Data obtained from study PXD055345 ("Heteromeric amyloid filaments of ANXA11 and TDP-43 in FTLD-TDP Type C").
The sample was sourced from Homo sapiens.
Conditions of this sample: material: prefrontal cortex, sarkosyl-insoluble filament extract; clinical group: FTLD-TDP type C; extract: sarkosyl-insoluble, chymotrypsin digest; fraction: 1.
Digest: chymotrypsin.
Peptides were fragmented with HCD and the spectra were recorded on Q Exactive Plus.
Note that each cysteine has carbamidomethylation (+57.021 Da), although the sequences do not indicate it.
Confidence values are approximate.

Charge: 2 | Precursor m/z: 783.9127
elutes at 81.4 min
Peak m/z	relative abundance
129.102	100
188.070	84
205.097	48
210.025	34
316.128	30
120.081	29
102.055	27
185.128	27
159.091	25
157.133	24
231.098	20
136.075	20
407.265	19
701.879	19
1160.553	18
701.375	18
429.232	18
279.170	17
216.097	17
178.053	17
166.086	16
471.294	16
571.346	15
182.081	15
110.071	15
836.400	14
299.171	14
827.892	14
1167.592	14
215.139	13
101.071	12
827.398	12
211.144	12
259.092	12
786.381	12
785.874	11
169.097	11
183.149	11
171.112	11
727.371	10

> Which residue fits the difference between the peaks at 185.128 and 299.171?
Difference 114.043, in line with asparagine (N) (residue mass 114.043).

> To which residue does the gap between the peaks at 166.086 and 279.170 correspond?
Spacing 113.084 -> leucine or isoleucine (L/I), residue mass 113.084.

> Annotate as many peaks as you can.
{"120.08": "Imm-F", "157.13": "a2", "166.09": "y1", "185.13": "b2", "279.17": "y2", "299.17": "b3", "407.27": "y3", "701.38": "b13++", "701.88": "b13++ isotope", "727.37": "y13++", "1160.55": "b11"}

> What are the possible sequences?
IANTGMDTDKIKIF
Posterior probability: 99%
Alternatives: none close